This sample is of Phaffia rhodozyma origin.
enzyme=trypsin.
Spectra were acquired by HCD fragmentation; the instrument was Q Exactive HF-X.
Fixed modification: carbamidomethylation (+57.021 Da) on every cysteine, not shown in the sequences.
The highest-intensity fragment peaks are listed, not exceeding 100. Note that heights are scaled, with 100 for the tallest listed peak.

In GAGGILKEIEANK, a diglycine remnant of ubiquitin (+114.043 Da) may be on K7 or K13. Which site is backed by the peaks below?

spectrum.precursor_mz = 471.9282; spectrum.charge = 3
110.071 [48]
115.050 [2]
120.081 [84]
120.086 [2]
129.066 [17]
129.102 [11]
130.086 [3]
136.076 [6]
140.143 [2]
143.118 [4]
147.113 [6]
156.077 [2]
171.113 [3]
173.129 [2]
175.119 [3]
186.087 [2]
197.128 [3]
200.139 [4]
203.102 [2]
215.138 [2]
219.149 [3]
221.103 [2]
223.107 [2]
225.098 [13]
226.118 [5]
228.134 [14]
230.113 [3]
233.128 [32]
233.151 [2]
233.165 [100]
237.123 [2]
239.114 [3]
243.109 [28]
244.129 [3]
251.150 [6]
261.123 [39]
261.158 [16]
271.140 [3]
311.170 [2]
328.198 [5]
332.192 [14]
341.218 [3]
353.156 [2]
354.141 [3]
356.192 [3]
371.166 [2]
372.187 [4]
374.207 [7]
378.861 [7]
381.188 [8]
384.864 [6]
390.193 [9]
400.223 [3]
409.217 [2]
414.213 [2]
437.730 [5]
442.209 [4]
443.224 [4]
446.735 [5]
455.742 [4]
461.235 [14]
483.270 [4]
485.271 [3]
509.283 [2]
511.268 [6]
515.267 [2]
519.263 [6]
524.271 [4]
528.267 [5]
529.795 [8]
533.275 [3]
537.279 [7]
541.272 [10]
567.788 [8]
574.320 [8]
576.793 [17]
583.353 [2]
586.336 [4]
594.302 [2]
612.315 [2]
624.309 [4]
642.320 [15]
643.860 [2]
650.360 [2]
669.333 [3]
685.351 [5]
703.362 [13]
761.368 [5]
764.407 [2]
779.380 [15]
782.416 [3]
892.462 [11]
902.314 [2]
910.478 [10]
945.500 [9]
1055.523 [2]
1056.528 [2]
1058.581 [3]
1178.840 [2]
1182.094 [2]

Putting the modification on K7 matches y(3) at 332.192, y(4) at 461.235 and y(6) at 703.362; putting it on K13 does not. Site: K7. Peptide: GAGGILK[+114.0429]EIEANK.

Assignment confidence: secure
Fragment annotation: 129.07 (b(2)) | 129.10 (y(1)-H2O) | 130.09 (y(1)-NH3) | 147.11 (y(1)) | 186.09 (b(3)) | 225.10 (b(4)-H2O) | 228.13 (internal GGI) | 243.11 (b(4)) | 244.13 (y(2)-NH3) | 261.16 (y(2)) | 328.20 (a(5)) | 332.19 (y(3)) | 341.22 (internal GGIL) | 356.19 (b(5)) | 443.22 (y(4)-H2O) | 461.24 (y(4)) | 485.27 (internal LK[+114.0429]E) | 529.80 (y(8) 2+) | 574.32 (y(5)) | 586.34 (y(9) 2+) | 685.35 (y(6)-H2O) | 703.36 (y(6)) | 945.50 (y(7)) | 1058.58 (y(8))